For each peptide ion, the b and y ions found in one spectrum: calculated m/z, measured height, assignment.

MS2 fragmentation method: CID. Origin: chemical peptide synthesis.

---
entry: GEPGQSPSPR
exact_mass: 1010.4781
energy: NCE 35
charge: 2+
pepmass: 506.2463
mz: [175.119,187.071,272.148,272.172,284.124,336.177,341.146,359.204,364.688,413.214,456.257,469.204,477.736,543.289,556.236,653.289,671.347,728.369,740.321,825.421,837.374]
rel: [104,107,123,123,63,18,117,146,49,10000,494,572,327,402,304,98,150,114,66,652,61]
annotation: ["y1","b2","y5(2+)","y2","b3","y6(2+)","b4","y3","y7(2+)","y8(2+)","y4","b5","y9(2+)","y5","b6","b7","y6","y7","b8","y8","b9"]

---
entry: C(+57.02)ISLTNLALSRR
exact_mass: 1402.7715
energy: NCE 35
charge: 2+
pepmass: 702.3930
mz: [274.122,331.220,358.232,361.154,415.254,418.252,465.778,474.238,522.320,531.336,565.836,575.286,602.373,615.337,622.378,689.329,715.457,802.413,829.500,873.450,930.548,986.534,1043.632,1073.566,1130.664,1229.667]
rel: [4058,666,1224,4878,1048,1184,2935,10000,3115,1758,4360,1263,3733,1143,1667,1779,1527,2764,2128,1191,3135,892,841,456,2218,9600]
annotation: ["b2","y2","y6(2+)","b3","y7(2+)","y3","y8(2+)","b4","y9(2+)","y4","y10(2+)","b5","y5","b11(2+)","y11(2+)","b6","y6","b7","y7","b8","y8","b9","y9","b10","y10","b11"]

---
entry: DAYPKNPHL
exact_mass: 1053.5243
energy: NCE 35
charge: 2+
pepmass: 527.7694
mz: [187.071,269.161,288.145,304.679,345.166,350.135,353.206,366.214,393.693,434.737,447.187,462.222,470.256,480.257,575.282,608.352,689.325,705.404,786.378,868.468,923.437,939.505]
rel: [368,704,251,258,44,1132,2866,787,83,4185,267,7104,3711,367,216,329,682,10000,394,289,211,13]
annotation: ["b2","y2","b5(2+)","y5(2+)","b6(2+)","b3","y6(2+)","y3","b7(2+)","y7(2+)","b4","b8(2+)","y8(2+)","y4","b5","y5","b6","y6","b7","y7","b8","y8"]

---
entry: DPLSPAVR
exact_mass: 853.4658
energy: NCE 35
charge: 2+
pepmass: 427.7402
mz: [175.119,213.087,221.642,265.158,274.187,321.700,326.171,345.224,370.227,413.203,442.277,510.256,529.309,581.293,642.393,680.361,739.446]
rel: [237,973,731,16,98,560,4009,197,1547,5703,10000,27,9116,39,2566,238,15]
annotation: ["y1","b2","y4(2+)","y5(2+)","y2","y6(2+)","b3","y3","y7(2+)","b4","y4","b5","y5","b6","y6","b7","y7"]

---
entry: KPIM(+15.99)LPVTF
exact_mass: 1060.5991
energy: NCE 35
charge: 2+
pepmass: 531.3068
mz: [166.086,226.155,267.134,300.183,339.239,348.709,366.202,398.243,448.767,463.255,486.274,576.339,599.359,696.411,723.375,795.480,836.459,896.527,933.511]
rel: [2312,235,6284,6,466,161,109,142,5117,2957,952,760,3157,160,311,10000,255,7236,18]
annotation: ["y1","b2","y2","b5(2+)","b3","b6(2+)","y3","b7(2+)","b8(2+)","y4","b4","y5","b5","b6","y6","b7","y7","b8","y8"]

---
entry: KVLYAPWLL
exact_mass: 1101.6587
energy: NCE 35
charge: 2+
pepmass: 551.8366
mz: [228.171,245.186,288.181,341.255,429.747,431.265,486.289,504.318,528.318,575.355,599.355,672.408,762.419,858.487,875.503,971.571,974.571]
rel: [63,873,23,984,625,160,10000,4446,6094,6221,3435,175,1162,3535,414,3870,92]
annotation: ["b2","y2","b5(2+)","b3","b7(2+)","y3","b8(2+)","b4","y4","b5","y5","b6","y6","b7","y7","b8","y8"]

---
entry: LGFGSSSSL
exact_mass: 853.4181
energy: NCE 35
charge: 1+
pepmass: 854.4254
mz: [306.166,318.181,375.203,393.198,462.235,480.230,537.251,549.267,636.299,684.320,723.331,741.341]
rel: [288,173,616,545,2502,1948,4473,2208,3081,10000,5161,4810]
annotation: ["y3","b3","b4","y4","b5","y5","y6","b6","b7","y7","b8","y8"]

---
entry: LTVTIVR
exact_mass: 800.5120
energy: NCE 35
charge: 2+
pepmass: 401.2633
mz: [175.119,215.139,274.187,294.197,314.207,344.721,387.271,415.255,488.319,528.339,587.388,627.408,688.435]
rel: [270,4248,850,771,184,183,1016,343,3853,269,10000,127,873]
annotation: ["y1","b2","y2","y5(2+)","b3","y6(2+)","y3","b4","y4","b5","y5","b6","y6"]